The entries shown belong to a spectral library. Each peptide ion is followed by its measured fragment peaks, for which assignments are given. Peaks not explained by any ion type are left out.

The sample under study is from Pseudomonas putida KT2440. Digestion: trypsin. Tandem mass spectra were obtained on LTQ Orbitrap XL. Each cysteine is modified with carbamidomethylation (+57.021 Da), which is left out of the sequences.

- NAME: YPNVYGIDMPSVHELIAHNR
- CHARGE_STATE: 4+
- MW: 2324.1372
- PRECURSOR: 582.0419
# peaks
| 636.84 | 999 | = y11²⁺
| 497.26 | 502 | = y4
| 495.27 | 317 | = y8²⁺
| 922.43 | 311 | = b8
| 474.23 | 274 | = b4
| 852.46 | 232 | = y7
| 723.42 | 217 | = y6
| 424.90 | 212 | = y11³⁺
| 759.88 | 200 | = y13²⁺
| 694.32 | 198 | = b6
| 989.52 | 137 | = y8
| 311.17 | 135 | = internal PNV
| 610.34 | 124 | = y5
| 702.37 | 120 | = y12²⁺
| 426.22 | 51 | = y3
| 212.10 | 50 | = internal PN
Reliability: confident, 99%

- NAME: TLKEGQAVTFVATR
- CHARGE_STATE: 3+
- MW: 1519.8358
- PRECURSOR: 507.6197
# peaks
| 694.39 | 999 | = y6
| 446.27 | 533 | = y4
| 593.34 | 502 | = y5
| 187.14 | 367 | = a2
| 347.20 | 333 | = y3
| 728.39 | 332 | = b7
| 120.08 | 192 | = imm F
| 221.13 | 192 | = internal TF-CO
| 175.12 | 107 | = y1
| 249.12 | 103 | = internal TF
| 215.14 | 83 | = b2
| 657.36 | 45 | = b6
| 329.18 | 37 | = b6²⁺
| 793.45 | 36 | = y7
| 356.19 | 36 | = b7-NH3²⁺
| 710.38 | 36 | = b7-H2O
Reliability: confident, 99%